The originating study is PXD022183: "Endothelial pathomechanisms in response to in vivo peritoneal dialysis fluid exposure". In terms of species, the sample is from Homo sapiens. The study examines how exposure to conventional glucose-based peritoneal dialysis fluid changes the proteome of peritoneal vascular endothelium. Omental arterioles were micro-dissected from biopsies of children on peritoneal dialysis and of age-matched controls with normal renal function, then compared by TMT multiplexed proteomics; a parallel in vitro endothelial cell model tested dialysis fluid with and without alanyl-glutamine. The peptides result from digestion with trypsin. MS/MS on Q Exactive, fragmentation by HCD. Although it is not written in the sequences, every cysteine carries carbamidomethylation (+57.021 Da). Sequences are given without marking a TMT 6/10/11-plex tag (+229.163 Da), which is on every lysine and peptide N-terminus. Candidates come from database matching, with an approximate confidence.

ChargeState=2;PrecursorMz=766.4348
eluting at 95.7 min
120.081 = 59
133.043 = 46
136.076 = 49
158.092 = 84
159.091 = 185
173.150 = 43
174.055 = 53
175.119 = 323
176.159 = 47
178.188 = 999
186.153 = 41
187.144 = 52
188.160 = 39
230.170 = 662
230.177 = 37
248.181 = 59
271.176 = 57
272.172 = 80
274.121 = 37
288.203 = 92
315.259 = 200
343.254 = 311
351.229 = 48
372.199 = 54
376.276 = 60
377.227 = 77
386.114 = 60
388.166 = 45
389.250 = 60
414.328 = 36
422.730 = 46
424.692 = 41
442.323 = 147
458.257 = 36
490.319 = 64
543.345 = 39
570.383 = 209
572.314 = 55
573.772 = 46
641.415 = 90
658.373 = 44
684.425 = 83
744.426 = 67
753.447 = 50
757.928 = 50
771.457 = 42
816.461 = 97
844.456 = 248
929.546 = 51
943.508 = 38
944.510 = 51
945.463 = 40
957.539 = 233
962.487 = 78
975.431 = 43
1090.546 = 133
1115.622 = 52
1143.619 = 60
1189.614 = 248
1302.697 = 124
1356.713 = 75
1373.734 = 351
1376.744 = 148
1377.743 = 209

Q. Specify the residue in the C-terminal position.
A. Arginine, i.e. R.

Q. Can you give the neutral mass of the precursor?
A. 1530.855 Da, i.e. (m/z − 1.00728) × 2.

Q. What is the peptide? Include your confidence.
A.
1. LVQNCLWTLR 99%

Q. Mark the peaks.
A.
| m/z | ion |
|---|---|
| 133.043 | Imm-C(cam) |
| 158.092 | y1-NH3 |
| 159.091 | Imm-W |
| 175.119 | y1 |
| 230.170 | tag ion |
| 271.176 | y2-NH3 |
| 288.203 | y2 |
| 315.259 | a1 |
| 343.254 | b1 |
| 388.166 | internal-NCL |
| 389.250 | y3 |
| 414.328 | a2 |
| 442.323 | b2 |
| 570.383 | b3 |
| 684.425 | b4 |
| 757.928 | parent-NH3^2+ |
| 816.461 | a5 |
| 844.456 | b5 |
| 929.546 | a6 |
| 945.463 | y7-NH3 |
| 957.539 | b6 |
| 962.487 | y7 |
| 1090.546 | y8 |
| 1115.622 | a7 |
| 1143.619 | b7 |
| 1189.614 | y9 |

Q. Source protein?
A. Junction plakoglobin (JUP, P14923), residues 368 to 377; number of other genes with the same peptide: 1.

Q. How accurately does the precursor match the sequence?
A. The expected m/z is 766.4345, making the error +0.4 ppm.

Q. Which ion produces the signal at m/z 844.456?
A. Assignment for m/z 844.456: b5, i.e. the first 5 residues (LVQNC), charge 1+.